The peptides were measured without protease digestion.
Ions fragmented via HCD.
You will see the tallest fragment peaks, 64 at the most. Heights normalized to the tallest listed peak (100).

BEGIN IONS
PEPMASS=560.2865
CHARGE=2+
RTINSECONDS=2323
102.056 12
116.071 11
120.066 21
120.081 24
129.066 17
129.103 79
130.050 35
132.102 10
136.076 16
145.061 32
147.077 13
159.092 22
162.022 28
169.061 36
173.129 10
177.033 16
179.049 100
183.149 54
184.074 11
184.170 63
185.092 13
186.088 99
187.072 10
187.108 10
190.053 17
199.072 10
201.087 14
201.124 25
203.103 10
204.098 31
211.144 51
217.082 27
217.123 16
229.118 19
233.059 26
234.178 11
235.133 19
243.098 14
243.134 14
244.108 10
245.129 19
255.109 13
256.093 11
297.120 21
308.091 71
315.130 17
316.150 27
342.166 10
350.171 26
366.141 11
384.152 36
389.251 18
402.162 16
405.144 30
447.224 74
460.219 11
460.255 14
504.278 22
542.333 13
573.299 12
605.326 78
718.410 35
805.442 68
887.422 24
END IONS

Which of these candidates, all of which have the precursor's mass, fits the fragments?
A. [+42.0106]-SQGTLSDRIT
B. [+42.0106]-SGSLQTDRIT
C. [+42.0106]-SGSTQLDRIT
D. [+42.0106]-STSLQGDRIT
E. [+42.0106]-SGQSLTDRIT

E fits best.

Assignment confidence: very strong
Annotation: 102.06 a1 | 120.07 y1 | 130.05 b1 | 169.06 b2-H2O | 187.07 b2 | 297.12 b3-H2O | 315.13 b3 | 384.15 b4-H2O | 389.25 y3 | 402.16 b4 | 504.28 y4 | 605.33 y5 | 718.41 y6 | 805.44 y7 | 887.42 b8